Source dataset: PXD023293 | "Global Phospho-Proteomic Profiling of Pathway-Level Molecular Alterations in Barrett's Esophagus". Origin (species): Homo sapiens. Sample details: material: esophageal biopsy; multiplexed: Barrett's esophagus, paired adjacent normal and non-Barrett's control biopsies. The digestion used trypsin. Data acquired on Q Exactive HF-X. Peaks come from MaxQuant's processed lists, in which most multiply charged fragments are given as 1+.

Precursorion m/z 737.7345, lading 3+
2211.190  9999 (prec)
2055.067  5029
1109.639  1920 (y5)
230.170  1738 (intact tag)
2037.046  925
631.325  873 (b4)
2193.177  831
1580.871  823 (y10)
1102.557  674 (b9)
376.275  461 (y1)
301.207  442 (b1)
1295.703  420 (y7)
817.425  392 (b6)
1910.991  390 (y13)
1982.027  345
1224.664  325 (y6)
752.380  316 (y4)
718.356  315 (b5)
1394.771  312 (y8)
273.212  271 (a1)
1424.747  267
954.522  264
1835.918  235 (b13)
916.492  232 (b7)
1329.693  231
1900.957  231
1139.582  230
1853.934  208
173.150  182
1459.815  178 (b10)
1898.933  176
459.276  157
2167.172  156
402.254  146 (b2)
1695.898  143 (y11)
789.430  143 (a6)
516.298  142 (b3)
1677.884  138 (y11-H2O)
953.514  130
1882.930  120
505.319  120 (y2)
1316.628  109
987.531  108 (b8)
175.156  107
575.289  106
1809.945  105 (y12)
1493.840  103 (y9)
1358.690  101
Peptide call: (tmt)-ATNDSVVADK(tmt)SC(cam)EK(tmt) [0.99]
Modified residues: a TMT 6/10/11-plex tag on the N-terminus, a TMT 6/10/11-plex tag on K10, carbamidomethylation on C12 and a TMT 6/10/11-plex tag on K14 | Molecular formula: C84[13C]12H162N21[15N]3O32S | Explained intensity: 68% | Bonds covered: 12 of 13 | Protein match: Proteasome subunit beta type-10 (PSMB10, P40306) | Location: 59-72 | Observed mass: 2210.182 Da